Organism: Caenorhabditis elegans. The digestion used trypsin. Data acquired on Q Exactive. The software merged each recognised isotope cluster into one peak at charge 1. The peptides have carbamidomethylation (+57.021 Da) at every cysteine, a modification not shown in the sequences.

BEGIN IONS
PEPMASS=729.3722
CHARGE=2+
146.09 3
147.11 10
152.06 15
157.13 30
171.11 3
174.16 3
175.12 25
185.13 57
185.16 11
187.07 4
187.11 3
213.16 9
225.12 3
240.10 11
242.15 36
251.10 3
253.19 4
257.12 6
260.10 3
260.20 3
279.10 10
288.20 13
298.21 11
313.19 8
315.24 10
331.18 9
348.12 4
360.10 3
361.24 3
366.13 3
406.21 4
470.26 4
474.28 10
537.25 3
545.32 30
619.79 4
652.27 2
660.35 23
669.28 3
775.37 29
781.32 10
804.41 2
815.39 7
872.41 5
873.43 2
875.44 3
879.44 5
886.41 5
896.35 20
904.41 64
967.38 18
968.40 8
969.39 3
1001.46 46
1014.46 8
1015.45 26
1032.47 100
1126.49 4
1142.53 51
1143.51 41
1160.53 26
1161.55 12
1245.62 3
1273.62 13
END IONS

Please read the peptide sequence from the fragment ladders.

With a charge of 2+, the precursor at m/z 729.3722 amounts to 1456.730 Da as a neutral molecule.

y-ion ladder, read starting at the C-terminus, from H2O plus a proton (19.018):
y1 175.12: +156.10 = R
y2 288.20: +113.08 = L/I
y3 474.28: +186.08 = W
y4 545.32: +71.04 = A
y5 660.35: +115.03 = D
y6 775.37: +115.02 = D
y7 904.41: +129.04 = E
y8 1032.47: +128.06 = Q
y9 1160.53: +128.06 = Q
y10 1273.62: +113.09 = L/I
Taking the last y ion from MH+ leaves 184.12 = a gap that may be A + L/I (this step gives no order)

b ions read from the N-terminal end; the starting point is a proton (1.007):
b2 185.13: +184.12 = a gap that may be A + L/I (this step gives no order)
b3 298.21: +113.08 = L/I

Putting the steps together: <gap 184.12>LQQEDDAWLR. This is not a full sequence. Leu and Ile weigh the same, so both are written L.

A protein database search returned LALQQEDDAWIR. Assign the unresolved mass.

184.12 = LA (calculated 184.121)
Whole peptide: calculated 1456.731 Da, measured 1456.730.

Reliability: high, 99%
Identified fragments:
y1 175.12
y2 288.20
y3 474.28
y4 545.32
y5 660.35
y6 775.37
y7 904.41
y8 1032.47
y9 1160.53
y10 1273.62
b2 185.13
b3 298.21
y7-H2O 886.41
y8-H2O 1014.46
y8-NH3 1015.45
y9-H2O 1142.53
y9-NH3 1143.51
a2 157.13
int. DA 187.07
int. LQ 242.15
int. QQ 257.12
int. ALQ 313.19
int. EDD 360.10